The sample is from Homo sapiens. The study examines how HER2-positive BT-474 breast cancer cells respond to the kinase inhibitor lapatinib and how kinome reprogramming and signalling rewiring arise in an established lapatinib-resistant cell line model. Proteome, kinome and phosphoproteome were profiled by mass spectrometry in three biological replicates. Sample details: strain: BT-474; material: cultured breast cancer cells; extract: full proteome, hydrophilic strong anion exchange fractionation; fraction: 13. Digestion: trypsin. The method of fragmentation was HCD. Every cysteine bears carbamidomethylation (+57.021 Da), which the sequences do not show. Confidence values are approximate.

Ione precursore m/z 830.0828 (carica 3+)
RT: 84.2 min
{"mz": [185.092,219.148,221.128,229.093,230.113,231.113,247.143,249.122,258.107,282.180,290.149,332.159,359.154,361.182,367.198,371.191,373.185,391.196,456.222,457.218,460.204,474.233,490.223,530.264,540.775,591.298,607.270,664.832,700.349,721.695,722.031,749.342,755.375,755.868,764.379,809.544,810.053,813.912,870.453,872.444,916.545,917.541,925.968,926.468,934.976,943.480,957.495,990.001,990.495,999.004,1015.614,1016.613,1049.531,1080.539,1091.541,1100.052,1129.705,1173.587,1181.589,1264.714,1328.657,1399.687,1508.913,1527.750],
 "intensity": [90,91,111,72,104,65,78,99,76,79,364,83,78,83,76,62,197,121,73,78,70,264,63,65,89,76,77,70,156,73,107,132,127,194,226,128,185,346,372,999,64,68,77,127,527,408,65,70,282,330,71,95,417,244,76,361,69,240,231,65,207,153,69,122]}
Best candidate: [Carbamyl]-VFTTQELVQAFTHAPATLEADR, probability 99%
Chemical formula: C110H170N30O36 | Calculated monoisotopic mass: 2487.2394 Da | Intensity explained: 82%
Peak labels: 872.444 y(8), 934.976 y(17)²⁺, 1049.531 y(19)²⁺, 943.480 y(9), 870.453 y(16)²⁺, 290.149 b(2), 1100.052 b(20)²⁺, 813.912 y(15)²⁺, 999.004 y(18)²⁺, 990.495 y(18)-NH3²⁺, 474.233 b(4)-H2O, 1080.539 y(10), 1173.587 y(21)²⁺, 1181.589 y(11), 764.379 y(14)²⁺, 1328.657 y(12), 373.185 b(3)-H2O, 755.868 y(14)-NH3²⁺, 700.349 y(13)²⁺, 1399.687 y(13), 749.342 b(6), 755.375 y(14)-H2O²⁺, 926.468 y(17)-H2O²⁺ isotope, 1527.750 y(14), 391.196 b(3), 221.128 internal FT-CO, 230.113 internal TQ, 249.122 internal FT, 540.775 y(10)²⁺, 361.182 y(3), 359.154 internal TQE, 457.218 internal AFTH, 925.968 y(17)-H2O²⁺, 591.298 y(11)²⁺, 258.107 internal QE, 1091.541 b(20)-NH3²⁺, 990.001 y(18)-H2O²⁺, 664.832 y(12)²⁺, 460.204 internal TTQE, 231.113 internal FT-H2O, 490.223 y(4), 371.191 internal QEL